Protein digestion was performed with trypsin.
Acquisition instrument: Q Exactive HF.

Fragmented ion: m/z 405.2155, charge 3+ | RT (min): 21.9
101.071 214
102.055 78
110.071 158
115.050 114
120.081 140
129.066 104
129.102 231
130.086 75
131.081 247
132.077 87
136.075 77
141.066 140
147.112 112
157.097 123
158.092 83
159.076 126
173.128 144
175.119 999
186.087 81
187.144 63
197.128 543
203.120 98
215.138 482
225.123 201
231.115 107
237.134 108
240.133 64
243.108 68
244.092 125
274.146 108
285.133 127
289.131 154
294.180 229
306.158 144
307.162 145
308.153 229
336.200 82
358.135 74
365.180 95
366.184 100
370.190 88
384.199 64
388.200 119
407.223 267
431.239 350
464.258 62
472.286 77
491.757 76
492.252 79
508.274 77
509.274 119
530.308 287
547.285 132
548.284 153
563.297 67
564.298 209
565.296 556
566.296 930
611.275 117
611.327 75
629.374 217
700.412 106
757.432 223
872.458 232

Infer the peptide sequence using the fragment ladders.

The precursor has m/z 405.2155 and charge 3+, which gives a neutral mass of 1212.625 Da.

y ladder (C-terminus first), start = water + proton (19.018):
y1 147.112: +128.094 = K
y2 294.180: +147.068 = F
y3 431.239: +137.059 = H
y4 530.308: +99.069 = V
y5 629.374: +99.066 = V
y6 700.412: +71.038 = A
y7 757.432: +57.020 = G
y8 872.458: +115.026 = D
Going from the last y ion to the whole peptide (MH+): 341.17 = a gap that this step does not resolve

Sequence with mass gaps: {341.17}DGAVVHFK.

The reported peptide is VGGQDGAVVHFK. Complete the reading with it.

341.17 = VGGQ (calculated 341.170)
Total: 1212.625 Da calculated, 1212.625 Da from the precursor.

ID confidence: confident
Peaks accounted for:
m/z 147.112: y1
m/z 294.180: y2
m/z 431.239: y3
m/z 530.308: y4
m/z 629.374: y5
m/z 700.412: y6
m/z 757.432: y7
m/z 872.458: y8
m/z 157.097: b2
m/z 130.086: y1-NH3
m/z 491.757: y9-H2O++
m/z 492.252: y9-NH3++
m/z 129.102: a2
m/z 243.108: internal GGQ
m/z 244.092: internal DGA
m/z 336.200: internal VVH
m/z 358.135: internal GGQD
m/z 384.199: internal VHF
m/z 101.071: Imm-Q
m/z 110.071: Imm-H
m/z 120.081: Imm-F